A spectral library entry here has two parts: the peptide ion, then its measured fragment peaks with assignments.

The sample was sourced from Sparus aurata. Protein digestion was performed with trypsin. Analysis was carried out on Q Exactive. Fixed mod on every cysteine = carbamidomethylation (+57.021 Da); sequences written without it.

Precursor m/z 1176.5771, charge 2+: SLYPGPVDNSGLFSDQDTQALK
173.127;12.2 a2,
175.118;6.3,
183.147;6.5,
187.011;5.6,
196.449;12.9,
201.122;9.2 b2,
242.111;10.1,
248.159;7.0,
260.195;8.0 y2,
282.892;8.4,
312.153;7.6 internal PVD,
323.205;20.8,
331.232;7.0 y3,
346.175;6.1 b3-H2O,
351.200;11.4 internal PGPV,
404.191;5.8,
422.201;5.6,
442.007;9.5,
459.293;5.7 y4,
460.238;24.3,
466.227;21.2 internal PGPVD,
557.362;26.9,
560.339;14.7 y5,
675.365;7.3 y6,
691.858;7.6,
785.812;15.3,
803.422;12.4 y7,
812.383;6.1,
826.353;12.3,
849.844;6.5,
857.735;5.6,
903.539;5.7,
917.938;7.3 y17^2,
918.442;13.7 y8,
919.456;7.5,
943.501;17.5,
946.449;9.1 y18^2,
967.452;7.3,
986.471;19.0 y19-NH3^2,
992.449;5.9,
994.975;100.0 y19^2,
1005.481;18.8 y9,
1044.624;5.7,
1048.995;7.4,
1076.509;17.2 y20^2,
1141.600;13.3,
1152.548;21.6 y10,
1186.533;8.6,
1264.683;7.1,
1290.954;5.9,
1322.647;16.2 y12,
1382.711;32.4,
1409.676;13.3 y13,
1429.604;7.4,
1508.691;11.8,
1523.722;18.6 y14,
1638.749;15.7 y15,
1754.818;7.8,
1767.938;9.4,
1768.167;11.2,
1834.852;8.2 y17,
1892.901;8.3,
1988.918;10.9 y19,
1990.917;7.1
Probability correct: 99%

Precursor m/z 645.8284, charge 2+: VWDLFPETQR
92.613;4.7,
101.071;8.4 imm(Q),
102.055;17.4 imm(E),
104.053;4.9,
110.071;8.9,
120.080;100.0 imm(F),
127.086;39.3,
129.102;16.3,
130.064;7.1,
130.086;11.2,
132.080;7.7,
136.075;13.3,
143.117;4.6,
147.112;16.2,
159.091;19.1 imm(W),
173.127;4.5,
175.118;24.6 y1,
185.164;56.5,
187.086;15.6,
187.143;5.8,
197.128;5.5,
199.107;4.4,
199.179;13.5,
200.138;5.3,
201.122;12.6 internal DL-CO,
212.102;5.3 internal TQ-H2O,
213.086;5.7,
213.159;26.2,
215.138;5.3,
219.148;5.2,
227.174;11.9,
229.117;8.6 internal DL,
230.112;5.0 internal TQ,
249.122;5.3,
258.159;22.0 a2,
260.195;4.9,
267.148;24.0,
285.085;5.4,
286.153;18.0 b2,
295.143;5.6,
302.112;18.9 internal WD,
376.185;4.6 internal DLF,
401.180;38.3 b3,
404.223;6.6 y3,
407.264;4.5,
415.195;6.9 internal WDL,
480.255;5.1,
551.291;10.4,
605.362;26.4,
613.291;5.4 y5-NH3,
630.317;73.6 y5,
718.443;8.5,
737.368;8.1,
777.384;30.3 y6,
817.421;7.7,
824.401;5.7,
841.470;5.1,
847.486;5.1,
890.468;20.3 y7,
948.535;7.4,
995.461;19.5,
1005.495;40.4 y8,
1063.553;9.4,
1077.577;14.0
Probability correct: 99%

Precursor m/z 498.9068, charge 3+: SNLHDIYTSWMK
104.053;8.0 imm(M),
110.071;38.0 imm(H),
115.050;5.7,
119.049;5.5,
120.080;47.1,
129.102;34.4 y1-H2O,
130.064;7.0,
130.086;19.1 y1-NH3,
136.075;100.0 imm(Y),
143.117;6.8,
147.112;30.5 y1,
157.060;7.7,
157.133;3.2,
159.091;21.5 imm(W),
166.060;3.2,
171.112;3.7,
173.127;7.9,
175.118;16.1,
183.112;4.8,
183.148;3.5,
185.054;4.2 b2-NH3,
185.164;5.8,
193.096;13.5,
197.127;3.2,
199.179;6.1,
201.122;25.7 internal DI-CO,
202.081;7.4 b2,
207.112;11.6,
215.138;3.3,
229.117;5.5 internal DI,
234.122;3.1,
246.123;4.0 internal SW-CO,
251.149;8.3 internal LH,
253.091;9.8 internal HD,
274.117;10.4 internal SW,
278.151;16.5 y2,
318.159;3.3,
326.672;6.1,
343.148;5.0,
357.154;6.7 internal TSW-H2O,
366.174;8.2 internal LHD,
375.163;6.7 internal TSW,
403.227;4.4,
408.204;3.4,
452.222;3.4 b4,
464.230;10.5 y3,
516.310;4.7,
519.296;4.2,
539.219;5.1,
550.221;8.7 b5-NH3,
551.262;13.4 y4,
567.248;25.1 b5,
591.274;3.3,
629.393;4.1,
638.285;5.9,
641.325;3.1,
652.305;21.7 y5,
663.303;4.8 b6-NH3,
680.331;13.9 b6,
716.902;4.5,
758.437;4.2,
766.923;4.7,
767.423;6.7,
815.369;6.8 y6
Probability correct: 99%

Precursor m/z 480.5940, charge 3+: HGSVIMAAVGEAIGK
101.071;10.1,
102.055;14.5 imm(E),
104.053;79.5 imm(M),
110.071;40.7 imm(H),
115.086;10.5 internal AA-CO,
120.080;41.7,
127.086;7.5,
129.102;38.7 y1-H2O,
130.086;13.9 y1-NH3,
132.101;8.4,
136.075;10.4,
143.081;6.6 internal AA,
143.117;25.1 internal AV-CO,
147.112;24.1 y1,
157.096;8.8 internal VG,
157.133;10.1 internal AI-CO,
166.085;8.5,
171.112;12.0 internal AV,
175.089;13.5 internal MA-CO,
175.118;21.2,
185.127;8.1 internal AI,
185.164;6.5,
186.123;10.4 y2-H2O,
187.070;14.7 internal GE,
195.087;13.9 b2,
201.122;7.5,
203.084;13.3 internal MA,
204.133;54.8 y2,
226.117;9.7,
251.149;7.0,
258.107;43.8 internal GEA,
282.118;15.5 b3,
313.158;8.1 b6^2,
317.216;23.9 y3,
343.196;8.9,
348.676;16.0 b7^2,
353.192;8.5 a4,
355.158;6.9,
357.175;15.4 internal AVGE,
363.176;11.0 b4-H2O,
371.190;6.6 internal GEAI,
377.216;8.0,
381.186;46.4 b4,
388.253;22.4 y4,
428.213;8.3,
444.272;13.8,
466.274;16.5 a5,
494.269;97.7 b5,
509.792;15.7,
517.295;7.6 y5,
545.311;31.4,
574.316;100.0 y6,
584.316;8.3,
594.845;7.3,
599.358;6.6,
625.309;64.4 b6,
668.354;7.0 a7,
673.384;40.0 y7,
683.387;9.1,
696.345;41.5 b7,
731.369;11.1,
744.420;21.7 y8,
767.382;32.3 b8,
815.459;19.5 y9
Probability correct: 99%